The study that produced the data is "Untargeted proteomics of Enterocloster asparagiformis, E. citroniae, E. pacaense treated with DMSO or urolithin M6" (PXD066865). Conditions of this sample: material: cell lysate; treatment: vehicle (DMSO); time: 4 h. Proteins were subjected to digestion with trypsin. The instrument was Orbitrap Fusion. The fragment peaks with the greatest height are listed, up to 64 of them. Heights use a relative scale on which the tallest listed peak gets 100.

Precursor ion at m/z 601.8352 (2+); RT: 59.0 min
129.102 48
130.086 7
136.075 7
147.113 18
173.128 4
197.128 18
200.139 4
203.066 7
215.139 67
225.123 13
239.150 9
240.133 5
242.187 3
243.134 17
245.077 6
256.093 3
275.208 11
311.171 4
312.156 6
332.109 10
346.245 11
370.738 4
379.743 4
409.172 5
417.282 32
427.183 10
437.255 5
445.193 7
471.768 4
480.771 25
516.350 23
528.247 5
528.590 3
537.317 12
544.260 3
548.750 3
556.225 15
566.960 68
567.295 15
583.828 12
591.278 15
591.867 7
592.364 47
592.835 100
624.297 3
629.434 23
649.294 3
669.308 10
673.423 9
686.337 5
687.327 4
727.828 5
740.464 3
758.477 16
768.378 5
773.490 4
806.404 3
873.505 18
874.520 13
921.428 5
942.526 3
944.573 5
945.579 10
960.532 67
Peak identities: 592.835: precursor-H2O++, 960.532: y9+, 215.139: a2+, 129.102: y1-H2O+, 417.282: y4+, 480.771: y9++, 516.350: y5+, 629.434: y6+, 873.505: y8+, 147.113: y1+, 243.134: b2+, 758.477: y7+, 556.225: b5-H2O+, 225.123: b2-H2O+, 537.317: y10++, 275.208: y2+, 346.245: y3+, 332.109: internal SDE, 669.308: b6-H2O+, 427.183: b4-H2O+, 130.086: y1-NH3+, 203.066: internal SD, 445.193: b4+, 312.156: b3-H2O+, 245.077: internal DE, 768.378: b7-H2O+, 437.255: y8++, 379.743: y7++, 471.768: y9-H2O++, 370.738: y7-H2O++, 200.139: internal AK, 740.464: y7-H2O+, 942.526: y9-H2O+
Ranked matches:
1. ELSDELVAAKK	99%
PTMs: none; Formula: C52H91N13O19; Precursor mass error: +0.4 ppm; Explained intensity: 67%; Backbone bonds with an ion: 10 of 10; From protein: Large ribosomal subunit protein uL29 (rpmC, C0CVH8); Position in protein: 17-27; Residues whose order the peaks leave open: none